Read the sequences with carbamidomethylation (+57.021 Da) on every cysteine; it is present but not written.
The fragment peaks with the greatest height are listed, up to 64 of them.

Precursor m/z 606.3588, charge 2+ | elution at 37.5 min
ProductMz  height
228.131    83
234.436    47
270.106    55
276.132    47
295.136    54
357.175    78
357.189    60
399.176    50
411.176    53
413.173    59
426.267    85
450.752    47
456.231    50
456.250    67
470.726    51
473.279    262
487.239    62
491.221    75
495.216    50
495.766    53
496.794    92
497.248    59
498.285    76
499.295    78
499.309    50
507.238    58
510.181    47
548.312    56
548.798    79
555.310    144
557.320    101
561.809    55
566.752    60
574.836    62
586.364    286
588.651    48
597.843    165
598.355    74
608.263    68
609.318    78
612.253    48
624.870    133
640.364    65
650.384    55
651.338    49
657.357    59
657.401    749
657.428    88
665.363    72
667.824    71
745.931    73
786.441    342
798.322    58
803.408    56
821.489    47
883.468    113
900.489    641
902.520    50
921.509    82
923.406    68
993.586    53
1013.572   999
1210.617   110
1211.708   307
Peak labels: 473.28 is y4, 586.36 is y5 +I, 657.40 is y6 +A, 786.44 is y7 +Q[+0.9840], 900.49 is y8 +N, 450.75 is y8++, 1013.57 is y9 +I, 426.27 is b4, 555.31 is b5 +Q[+0.9840], 456.25 is y4-NH3, 640.36 is y6-NH3, 883.47 is y8-NH3, 548.31 is y10-NH3++, 609.32 is b6-NH3, 597.84 is parent-NH3++, 1211.71 is parent, 357.18 is int(INQ[+0.9840])
First choice: VVINQ[+0.9840]AINALR, very strong
Modified residues: deamidation on Q5
Calculated monoisotopic mass: 1210.7034 Da
Matched intensity: 60%
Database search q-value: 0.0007
Source protein: Cystine-binding protein (CCNA_01508, A0A0H3C890)
Position in protein: 232-242
Measured neutral mass: 1210.703 Da
Order not fixed by the main ion series: N8-R11

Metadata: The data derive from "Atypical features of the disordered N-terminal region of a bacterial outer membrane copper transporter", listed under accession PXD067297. The specimen is from Caulobacter vibrioides NA1000. Sample details: strain: NA1000; medium: PYE. Protease used: trypsin. The instrument was timsTOF Pro.